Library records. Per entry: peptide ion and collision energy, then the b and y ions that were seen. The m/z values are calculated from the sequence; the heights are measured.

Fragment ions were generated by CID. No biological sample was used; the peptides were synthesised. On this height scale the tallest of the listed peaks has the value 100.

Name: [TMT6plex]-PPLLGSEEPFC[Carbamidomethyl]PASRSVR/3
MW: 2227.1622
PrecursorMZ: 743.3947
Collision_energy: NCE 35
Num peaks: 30
274.19 1 y2
361.22 3 y3
386.72 4 y7^2
466.74 4 y8^2
517.32 2 y4
537.36 7 b3
540.27 2 y9^2
588.80 100 y10^2
604.35 4 y5
650.44 9 b4
653.32 48 y11^2
675.39 3 y6
707.47 51 b5
717.84 5 y12^2
761.36 3 y13^2
772.44 5 y7
789.87 11 y14^2
794.50 6 b6
846.41 8 y15^2
902.95 3 y16^2
923.54 26 b7
932.47 4 y8
934.48 7 b15^2
951.48 14 y17^2
978.00 7 b16^2
1027.53 37 b17^2
1052.58 44 b8
1079.54 1 y9
1176.59 2 y10
1296.70 2 b10

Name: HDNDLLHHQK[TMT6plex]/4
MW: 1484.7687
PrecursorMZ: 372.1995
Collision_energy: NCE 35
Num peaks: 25
241.59 3 b4^2
252.67 6 y2^2
253.09 5 b2
260.16 8 y4^3
298.13 16 b5^2
321.20 31 y3^2
328.15 5 b8^3
335.54 64 y6^3
354.67 34 b6^2
367.14 4 b3
376.28 8 y1
389.73 70 y4^2
411.90 5 y8^3
423.20 3 b7^2
446.27 100 y5^2
450.24 9 y9^3
482.16 88 b4
491.73 21 b8^2
502.81 12 y6^2
504.33 11 y2
560.33 1 y7^2
595.25 24 b5
641.39 9 y3
708.33 2 b6
845.39 3 b7

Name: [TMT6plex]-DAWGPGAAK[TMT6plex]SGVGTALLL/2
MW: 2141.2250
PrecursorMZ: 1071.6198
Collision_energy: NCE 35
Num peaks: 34
345.20 6 b1
416.23 6 b2
587.38 1 y6
602.31 9 b3
656.87 6 b9^2
659.34 9 b4
686.44 1 y7
700.39 4 b10^2
728.90 5 b11^2
742.46 2 y14^2
743.47 1 y8
756.39 2 b5
778.44 18 b12^2
806.95 7 b13^2
813.41 4 b6
830.50 1 y9
857.47 22 b14^2
884.45 13 b7
892.99 54 b15^2
899.52 1 y17^2
949.53 100 b16^2
955.48 4 b8
1006.07 83 b17^2
1187.76 4 y10
1258.79 5 y11
1312.74 4 b9
1329.83 2 y12
1399.77 1 b10
1456.79 2 b11
1483.90 7 y14
1540.93 9 y15
1555.86 3 b12
1727.01 2 y16
1798.04 4 y17

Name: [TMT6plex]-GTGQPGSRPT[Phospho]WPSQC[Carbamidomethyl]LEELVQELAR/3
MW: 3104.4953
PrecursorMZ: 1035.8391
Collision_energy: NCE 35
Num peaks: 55
359.24 7 y3
388.24 5 b2
445.26 6 b3
479.27 2 y8^2
485.77 51 b8^2
488.28 4 y4
534.29 3 b9^2
543.79 7 y9^2
573.32 43 b4
600.34 3 y10^2
616.34 13 y5
624.80 4 b10^2
670.37 54 b5
680.35 2 y11^2
715.41 14 y6
717.84 11 b11^2
727.39 7 b6
744.38 3 y12^2
766.37 7 b12^2
787.90 4 y13^2
809.88 3 b13^2
814.43 10 b7
828.49 22 y7
836.42 13 y14^2
873.91 6 b14^2
929.46 74 y15^2
953.93 21 b15^2
957.54 25 y8
970.53 14 b8
1019.97 8 y16^2
1067.58 3 b9
1068.50 6 y17^2
1074.99 9 b17^2
1086.58 15 y9
1139.51 15 b18^2
1146.55 10 y18^2
1190.06 4 y19^2
1196.05 4 b19^2
1199.66 11 y10
1218.57 31 y20^2
1245.59 12 b20^2
1248.59 8 b10
1267.10 18 y21^2
1309.62 8 b21^2
1331.13 2 y22^2
1359.69 15 y11
1374.14 10 b22^2
1410.16 3 y24^2
1430.68 6 b23^2
1434.67 6 b11
1466.20 4 b24^2
1487.75 5 y12
1574.78 5 y13
1671.84 100 y14
1857.92 29 y15

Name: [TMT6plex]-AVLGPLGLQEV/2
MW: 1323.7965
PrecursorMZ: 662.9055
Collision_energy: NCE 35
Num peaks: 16
247.13 9 y2
301.21 9 b1
375.19 27 y3
400.28 32 b2
488.27 9 y4
513.36 59 b3
545.29 32 y5
570.38 18 b4
755.43 18 y7
780.52 77 b6
812.45 45 y8
837.54 36 b7
925.54 27 y9
950.62 100 b8
1024.60 9 y10
1078.68 68 b9

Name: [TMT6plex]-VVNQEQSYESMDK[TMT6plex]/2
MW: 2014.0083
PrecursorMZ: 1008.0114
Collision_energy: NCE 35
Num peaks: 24
329.24 17 b1
376.28 74 y1
428.31 20 b2
491.30 12 y2
542.35 17 b3
622.34 10 y3
670.41 19 b4
709.38 52 y4
799.45 39 b5
838.42 18 y5
927.51 30 b6
1001.48 6 y6
1014.54 7 b7
1088.51 34 y7
1177.61 14 b8
1216.57 27 y8
1306.65 38 b9
1345.61 23 y9
1393.68 11 b10
1473.67 13 y10
1524.72 8 b11
1587.72 38 y11
1639.75 100 b12
1686.78 36 y12

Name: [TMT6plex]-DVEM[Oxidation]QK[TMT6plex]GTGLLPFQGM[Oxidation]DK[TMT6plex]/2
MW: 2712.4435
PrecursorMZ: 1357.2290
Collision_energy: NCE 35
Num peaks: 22
573.31 3 b3
695.36 6 y4
933.53 3 y13^2
970.49 1 y6
997.56 3 y14^2
1067.54 47 y7
1071.08 8 y15^2
1135.60 3 y16^2
1169.59 19 b17^2
1180.62 7 y8
1185.13 24 y17^2
1205.66 6 b6
1262.68 3 b7
1293.71 100 y9
1363.73 3 b8
1420.75 3 b9
1451.78 4 y11
1508.80 11 y12
1533.83 14 b10
1646.92 51 b11
1866.06 4 y13
1891.04 3 b13

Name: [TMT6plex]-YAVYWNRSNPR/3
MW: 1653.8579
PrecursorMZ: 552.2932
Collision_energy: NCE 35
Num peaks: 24
175.12 6 y1
237.13 1 y4^2
272.17 11 y2
315.18 4 y5^2
372.20 3 y6^2
386.21 7 y3
393.23 10 b1
464.27 29 b2
465.24 13 y7^2
473.25 35 y4
546.77 11 y8^2
563.34 56 b3
591.82 13 b7^2
596.30 9 y9^2
629.35 2 y5
631.82 34 y10^2
635.33 12 b8^2
692.35 70 b9^2
726.40 100 b4
740.88 22 b10^2
743.39 3 y6
912.48 21 b5
929.47 2 y7
1026.52 3 b6

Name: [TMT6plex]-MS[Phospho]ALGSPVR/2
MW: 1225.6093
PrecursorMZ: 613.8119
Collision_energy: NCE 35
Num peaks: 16
175.12 5 y1
274.19 1 y2
361.21 17 b1
371.24 32 y3
458.27 30 y4
515.29 59 y5
528.21 32 b2
599.25 17 b3
628.38 26 y6
699.41 100 y7
712.33 38 b4
769.35 31 b5
856.38 6 b6
866.41 8 y8
953.44 5 b7
1052.50 19 b8

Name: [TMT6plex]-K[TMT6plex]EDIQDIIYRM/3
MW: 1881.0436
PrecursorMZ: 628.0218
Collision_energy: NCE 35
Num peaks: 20
294.22 2 b1^2
358.74 7 b2^2
416.25 97 b3^2
469.22 3 y3
469.74 1 y7^2
472.79 7 b4^2
536.82 11 b5^2
582.31 4 y4
583.80 6 y9^2
587.43 2 b1
594.34 100 b6^2
650.88 28 b7^2
695.39 31 y5
707.42 24 b8^2
788.95 5 b9^2
810.42 7 y6
831.50 3 b3
938.48 6 y7
1051.56 21 y8
1166.59 2 y9